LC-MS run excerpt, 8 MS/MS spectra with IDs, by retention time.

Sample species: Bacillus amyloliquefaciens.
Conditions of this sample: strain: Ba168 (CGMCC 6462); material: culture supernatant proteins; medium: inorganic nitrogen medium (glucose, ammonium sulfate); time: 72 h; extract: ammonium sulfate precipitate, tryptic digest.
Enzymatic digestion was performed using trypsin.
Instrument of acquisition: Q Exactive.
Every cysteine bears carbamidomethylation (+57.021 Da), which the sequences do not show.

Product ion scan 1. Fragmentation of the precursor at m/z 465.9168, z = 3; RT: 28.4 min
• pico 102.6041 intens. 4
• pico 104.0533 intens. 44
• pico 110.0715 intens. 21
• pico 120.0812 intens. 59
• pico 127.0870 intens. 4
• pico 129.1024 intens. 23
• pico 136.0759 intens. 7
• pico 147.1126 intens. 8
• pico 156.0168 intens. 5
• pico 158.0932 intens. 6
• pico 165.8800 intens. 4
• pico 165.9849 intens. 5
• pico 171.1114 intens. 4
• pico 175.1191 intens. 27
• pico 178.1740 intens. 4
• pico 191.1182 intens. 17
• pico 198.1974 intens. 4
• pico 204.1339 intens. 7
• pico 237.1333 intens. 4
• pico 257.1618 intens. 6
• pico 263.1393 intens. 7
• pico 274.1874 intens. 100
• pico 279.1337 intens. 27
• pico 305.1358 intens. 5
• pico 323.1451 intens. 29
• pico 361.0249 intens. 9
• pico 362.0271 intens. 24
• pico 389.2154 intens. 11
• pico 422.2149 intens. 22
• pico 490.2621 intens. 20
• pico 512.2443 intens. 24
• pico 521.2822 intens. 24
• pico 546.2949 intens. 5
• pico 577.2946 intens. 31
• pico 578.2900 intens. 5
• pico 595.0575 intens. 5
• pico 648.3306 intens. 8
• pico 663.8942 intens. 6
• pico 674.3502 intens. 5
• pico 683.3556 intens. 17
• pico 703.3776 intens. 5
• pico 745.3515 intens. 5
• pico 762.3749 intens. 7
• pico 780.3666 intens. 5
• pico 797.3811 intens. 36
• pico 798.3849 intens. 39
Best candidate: GQHVVINASTDVR
Est. probability: 0.99
Mass error: +1.4 ppm | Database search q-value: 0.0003 | Precursor neutral mass: 1394.729 Da
Peak identities:
- y(1) +R, 175.12
- y(2) +V, 274.19
- y(3) +D, 389.22
- y(4) +T, 490.26
- y(5) +S, 577.29
- y(6) +A, 648.33
- y(7) +N, 762.37
- b(3) +GQH, 323.15
- b(4) +V, 422.21
- b(5) +V, 521.28
- y(2)-NH3, 257.16
- y(7)-NH3, 745.35
- b(3)-H2O, 305.14
- a(2), 158.09
- HV internal, 237.13
- imm H, 110.07

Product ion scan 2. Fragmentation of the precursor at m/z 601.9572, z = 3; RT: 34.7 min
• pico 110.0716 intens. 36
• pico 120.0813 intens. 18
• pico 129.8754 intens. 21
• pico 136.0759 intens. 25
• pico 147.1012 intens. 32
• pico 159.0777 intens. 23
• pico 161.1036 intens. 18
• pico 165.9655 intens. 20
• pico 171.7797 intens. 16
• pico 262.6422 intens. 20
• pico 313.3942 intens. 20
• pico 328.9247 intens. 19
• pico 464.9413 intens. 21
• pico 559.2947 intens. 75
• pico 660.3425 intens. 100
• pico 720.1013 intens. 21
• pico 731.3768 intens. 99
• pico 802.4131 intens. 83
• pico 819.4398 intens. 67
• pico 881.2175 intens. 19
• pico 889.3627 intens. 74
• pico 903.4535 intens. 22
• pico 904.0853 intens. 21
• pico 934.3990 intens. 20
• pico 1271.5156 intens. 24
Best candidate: GYHGNTMGALAATGQAQR
Est. probability: 0.90
Mass error: +0.9 ppm | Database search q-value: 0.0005 | Precursor neutral mass: 1802.850 Da
Peak identities:
- y(5), 559.29
- y(6) +T, 660.34
- y(7) +A, 731.38
- y(8) +A, 802.41
- b(9), 889.36
- TG internal, 159.08
- imm H, 110.07
- imm Y, 136.08

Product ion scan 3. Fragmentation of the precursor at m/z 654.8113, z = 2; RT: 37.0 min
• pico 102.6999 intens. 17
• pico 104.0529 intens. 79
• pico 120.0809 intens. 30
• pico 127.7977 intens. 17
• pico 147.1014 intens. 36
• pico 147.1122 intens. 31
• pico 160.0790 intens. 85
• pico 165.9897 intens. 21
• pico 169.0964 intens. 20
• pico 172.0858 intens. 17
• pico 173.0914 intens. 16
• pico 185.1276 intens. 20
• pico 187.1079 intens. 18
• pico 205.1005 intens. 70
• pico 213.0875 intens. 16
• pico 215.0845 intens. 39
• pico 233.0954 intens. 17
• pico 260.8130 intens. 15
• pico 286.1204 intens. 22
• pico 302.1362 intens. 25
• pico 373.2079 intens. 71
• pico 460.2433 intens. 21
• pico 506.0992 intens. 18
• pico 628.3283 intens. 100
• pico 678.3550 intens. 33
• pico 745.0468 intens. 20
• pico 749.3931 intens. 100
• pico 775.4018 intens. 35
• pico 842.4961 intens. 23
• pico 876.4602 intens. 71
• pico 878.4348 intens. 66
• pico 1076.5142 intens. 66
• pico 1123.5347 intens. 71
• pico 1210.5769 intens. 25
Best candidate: MTAETFPASPEK
Est. probability: 0.99
Mass error: +1.0 ppm | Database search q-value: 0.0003 | Precursor neutral mass: 1307.608 Da
Peak identities:
- y(1) +K, 147.11
- y(3) +PE, 373.21
- y(4) +S, 460.24
- y(6) +PA, 628.33
- y(7) +F, 775.40
- y(8) +T, 876.46
- y(10) +AE, 1076.51
- b(2) +MT, 233.10
- b(2)-H2O, 215.08
- b(3)-H2O, 286.12
- a(2), 205.10
- PA internal, 169.10
- TA internal, 173.09
- TAE internal, 302.14
- imm M, 104.05
- imm F, 120.08

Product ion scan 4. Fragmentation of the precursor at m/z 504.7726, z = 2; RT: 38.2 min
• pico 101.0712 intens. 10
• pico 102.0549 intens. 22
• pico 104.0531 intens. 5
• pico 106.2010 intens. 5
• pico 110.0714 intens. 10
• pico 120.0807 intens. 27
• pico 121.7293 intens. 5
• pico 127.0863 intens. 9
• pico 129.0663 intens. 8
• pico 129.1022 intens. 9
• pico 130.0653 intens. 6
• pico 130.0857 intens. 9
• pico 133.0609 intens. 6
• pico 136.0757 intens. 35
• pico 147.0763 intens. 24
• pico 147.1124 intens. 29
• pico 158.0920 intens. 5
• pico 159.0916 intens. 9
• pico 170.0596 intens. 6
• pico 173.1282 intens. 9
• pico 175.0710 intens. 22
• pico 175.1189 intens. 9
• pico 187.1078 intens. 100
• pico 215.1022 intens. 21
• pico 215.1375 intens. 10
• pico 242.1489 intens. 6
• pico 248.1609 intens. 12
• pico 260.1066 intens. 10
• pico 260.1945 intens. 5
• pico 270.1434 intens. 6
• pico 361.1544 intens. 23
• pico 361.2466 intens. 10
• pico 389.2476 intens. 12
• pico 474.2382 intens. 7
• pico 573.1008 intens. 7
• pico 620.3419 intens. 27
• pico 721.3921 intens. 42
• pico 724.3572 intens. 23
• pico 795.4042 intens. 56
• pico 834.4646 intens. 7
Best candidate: SSLTMQITK
Est. probability: 0.99
Mass error: -1.5 ppm | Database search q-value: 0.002 | Precursor neutral mass: 1007.531 Da
Peak identities:
- y(1) +K, 147.11
- y(2) +T, 248.16
- y(3) +I, 361.25
- y(5) +MQ, 620.34
- y(6) +T, 721.39
- y(7) +L, 834.46
- b(2) +SS, 175.07
- y(1)-H2O, 129.10
- y(1)-NH3, 130.09
- b(3)-H2O, 270.14
- a(2), 147.08
- TMQ internal, 361.15
- LTMQ internal, 474.24
- imm Q, 101.07
- imm M, 104.05

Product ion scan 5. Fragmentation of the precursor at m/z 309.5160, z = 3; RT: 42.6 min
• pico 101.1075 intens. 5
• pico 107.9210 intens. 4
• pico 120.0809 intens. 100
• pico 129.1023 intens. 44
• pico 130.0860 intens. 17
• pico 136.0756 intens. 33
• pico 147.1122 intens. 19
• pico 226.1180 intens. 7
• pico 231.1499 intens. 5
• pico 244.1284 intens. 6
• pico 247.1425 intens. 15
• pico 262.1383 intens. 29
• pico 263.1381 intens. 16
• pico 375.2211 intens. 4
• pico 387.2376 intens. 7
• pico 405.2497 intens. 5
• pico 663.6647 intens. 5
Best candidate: KLYFIDK
Est. probability: 0.99
Mass error: -1.2 ppm | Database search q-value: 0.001 | Precursor neutral mass: 925.526 Da
Peak identities:
- y(1) +K, 147.11
- y(2) +D, 262.14
- y(3) +I, 375.22
- b(3) +KLY, 405.25
- y(1)-H2O, 129.10
- y(1)-NH3, 130.09
- y(2)-H2O, 244.13
- b(3)-H2O, 387.24
- a(1), 101.11
- imm F, 120.08
- imm Y, 136.08

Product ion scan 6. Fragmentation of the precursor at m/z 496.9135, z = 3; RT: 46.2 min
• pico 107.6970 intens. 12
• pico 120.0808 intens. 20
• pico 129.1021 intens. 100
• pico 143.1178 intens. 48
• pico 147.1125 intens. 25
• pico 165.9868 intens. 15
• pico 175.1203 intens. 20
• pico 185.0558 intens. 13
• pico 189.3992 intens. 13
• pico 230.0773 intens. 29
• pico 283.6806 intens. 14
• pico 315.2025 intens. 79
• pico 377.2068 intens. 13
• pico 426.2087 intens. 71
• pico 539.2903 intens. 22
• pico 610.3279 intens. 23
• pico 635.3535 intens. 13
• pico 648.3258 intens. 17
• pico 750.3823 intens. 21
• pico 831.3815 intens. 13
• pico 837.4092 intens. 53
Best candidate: RPGDIAACFADPAK
Est. probability: 0.90
Mass error: -0.3 ppm | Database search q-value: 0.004 | Precursor neutral mass: 1487.719 Da
Peak identities:
- y(1) +K, 147.11
- y(3) +PA, 315.20
- y(6) +FAD, 648.33
- b(4), 426.21
- b(5) +I, 539.29
- b(6) +A, 610.33
- y(1)-H2O, 129.10
- imm F, 120.08

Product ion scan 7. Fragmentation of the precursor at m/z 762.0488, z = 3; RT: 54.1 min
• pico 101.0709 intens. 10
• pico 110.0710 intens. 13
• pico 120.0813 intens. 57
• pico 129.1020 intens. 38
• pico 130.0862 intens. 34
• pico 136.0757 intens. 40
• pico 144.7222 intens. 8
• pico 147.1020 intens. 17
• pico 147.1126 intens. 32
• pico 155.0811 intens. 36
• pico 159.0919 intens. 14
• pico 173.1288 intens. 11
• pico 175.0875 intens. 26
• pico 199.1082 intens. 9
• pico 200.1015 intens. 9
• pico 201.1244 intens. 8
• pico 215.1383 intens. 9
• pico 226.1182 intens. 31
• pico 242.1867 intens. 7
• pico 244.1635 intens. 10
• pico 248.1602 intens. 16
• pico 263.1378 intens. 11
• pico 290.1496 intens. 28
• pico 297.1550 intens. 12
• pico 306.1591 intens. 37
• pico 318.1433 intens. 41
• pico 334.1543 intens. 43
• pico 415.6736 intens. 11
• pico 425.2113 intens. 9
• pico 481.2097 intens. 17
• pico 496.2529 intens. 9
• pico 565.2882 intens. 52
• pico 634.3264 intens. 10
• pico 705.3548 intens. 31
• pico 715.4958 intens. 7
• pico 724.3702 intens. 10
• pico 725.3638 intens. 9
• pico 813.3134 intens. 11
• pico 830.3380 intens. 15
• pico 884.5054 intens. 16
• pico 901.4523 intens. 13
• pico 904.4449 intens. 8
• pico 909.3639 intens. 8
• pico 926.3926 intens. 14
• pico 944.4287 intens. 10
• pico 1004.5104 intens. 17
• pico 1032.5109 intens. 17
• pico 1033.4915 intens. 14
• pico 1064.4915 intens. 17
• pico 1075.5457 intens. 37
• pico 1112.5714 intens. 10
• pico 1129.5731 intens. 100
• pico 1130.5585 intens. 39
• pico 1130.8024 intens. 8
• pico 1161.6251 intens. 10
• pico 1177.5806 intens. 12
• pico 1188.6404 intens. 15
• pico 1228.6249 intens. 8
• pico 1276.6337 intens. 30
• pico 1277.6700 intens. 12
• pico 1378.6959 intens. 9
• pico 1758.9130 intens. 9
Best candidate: ANNNSSNQLLVPGAAQAIDQMK
Est. probability: 0.90
Mass error: -1.4 ppm | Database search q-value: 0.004 | Organism: Bacillus amyloliquefaciens | Precursor neutral mass: 2283.125 Da
Peak identities:
- y(1) +K, 147.11
- y(5), 634.33
- y(6) +A, 705.35
- y(8) +AQ, 904.44
- y(10) +GA, 1032.51
- y(11) +P, 1129.57
- y(11) 2+, 565.29
- y(12) +V, 1228.62
- b(8), 830.34
- y(1)-H2O, 129.10
- y(1)-NH3, 130.09
- b(8)-NH3, 813.31
- b(9)-NH3, 926.39
- GAA internal, 200.10
- PGA internal, 226.12
- PGAA internal, 297.16
- PGAAQ internal, 425.21
- PGAAQA internal, 496.25
- imm Q, 101.07

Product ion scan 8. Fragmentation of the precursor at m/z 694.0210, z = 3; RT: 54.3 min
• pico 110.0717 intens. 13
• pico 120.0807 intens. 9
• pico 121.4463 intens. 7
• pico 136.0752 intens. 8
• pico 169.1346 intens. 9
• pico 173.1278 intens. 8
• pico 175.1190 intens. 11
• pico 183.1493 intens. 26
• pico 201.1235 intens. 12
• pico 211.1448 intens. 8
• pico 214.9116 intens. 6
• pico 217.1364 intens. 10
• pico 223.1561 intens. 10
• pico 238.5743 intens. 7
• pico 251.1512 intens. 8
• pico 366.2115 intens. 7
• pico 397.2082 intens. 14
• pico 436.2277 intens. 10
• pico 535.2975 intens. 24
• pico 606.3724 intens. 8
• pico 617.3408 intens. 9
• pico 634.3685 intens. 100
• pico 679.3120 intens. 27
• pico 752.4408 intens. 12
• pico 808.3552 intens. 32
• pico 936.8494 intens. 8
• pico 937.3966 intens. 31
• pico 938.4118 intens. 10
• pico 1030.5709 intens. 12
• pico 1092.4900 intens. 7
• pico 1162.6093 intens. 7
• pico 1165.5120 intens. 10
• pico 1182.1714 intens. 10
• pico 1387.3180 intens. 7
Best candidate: HILGNVPIADLEENEFNR
Est. probability: 0.99
Mass error: +1.3 ppm | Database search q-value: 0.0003 | Precursor neutral mass: 2079.041 Da
Peak identities:
- y(1) +R, 175.12
- y(3) +FN, 436.23
- y(5) +NE, 679.31
- y(6) +E, 808.36
- y(7) +E, 937.40
- y(9) +DL, 1165.51
- b(2) +HI, 251.15
- b(5) +LGN, 535.30
- b(6) +V, 634.37
- b(7) 2+ +P, 366.21
- b(10) +IAD, 1030.57
- b(6)-NH3, 617.34
- a(2), 223.16
- a(6), 606.37
- PI-CO internal, 183.15
- PI internal, 211.14
- PIAD internal, 397.21
- imm H, 110.07
- imm F, 120.08